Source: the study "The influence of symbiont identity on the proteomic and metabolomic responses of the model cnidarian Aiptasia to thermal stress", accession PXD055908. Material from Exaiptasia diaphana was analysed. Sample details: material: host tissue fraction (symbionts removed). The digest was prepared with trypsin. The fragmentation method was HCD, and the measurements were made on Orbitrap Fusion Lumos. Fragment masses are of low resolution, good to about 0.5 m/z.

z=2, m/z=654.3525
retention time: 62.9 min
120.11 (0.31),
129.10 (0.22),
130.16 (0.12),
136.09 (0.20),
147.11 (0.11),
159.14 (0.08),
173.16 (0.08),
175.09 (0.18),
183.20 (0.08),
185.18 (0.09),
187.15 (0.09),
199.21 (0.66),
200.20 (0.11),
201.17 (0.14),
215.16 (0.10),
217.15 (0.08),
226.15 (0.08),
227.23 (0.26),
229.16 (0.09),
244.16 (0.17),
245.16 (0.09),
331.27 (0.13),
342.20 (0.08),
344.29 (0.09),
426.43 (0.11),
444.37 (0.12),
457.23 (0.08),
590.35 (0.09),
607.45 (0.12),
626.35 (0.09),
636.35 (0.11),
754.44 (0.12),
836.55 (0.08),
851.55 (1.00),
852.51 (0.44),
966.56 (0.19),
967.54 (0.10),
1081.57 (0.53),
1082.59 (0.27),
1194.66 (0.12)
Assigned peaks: 175.09 y1 +R | 331.27 y3 +GV | 444.37 y4 +I | 607.45 y5 +Y | 754.44 y6 +F | 851.55 y7 +P | 966.56 y8 +D | 1081.57 y9 +D | 1194.66 y10 +L | 227.23 b2 +LL | 342.20 b3 +D | 457.23 b4 +D | 590.35 y5-NH3 | 199.21 a2 | 836.55 a7 | 426.43 y7²⁺ or y4-H2O | 120.11 imm F | 136.09 imm Y | 852.51 y7 iso1 | 967.54 y8 iso1 | 1082.59 y9 iso1
ID: LLDDPFYIGVR
Certainty: confident
Monoisotopic mass: 1306.6921 Da | Stretches of unproven order: G9-V10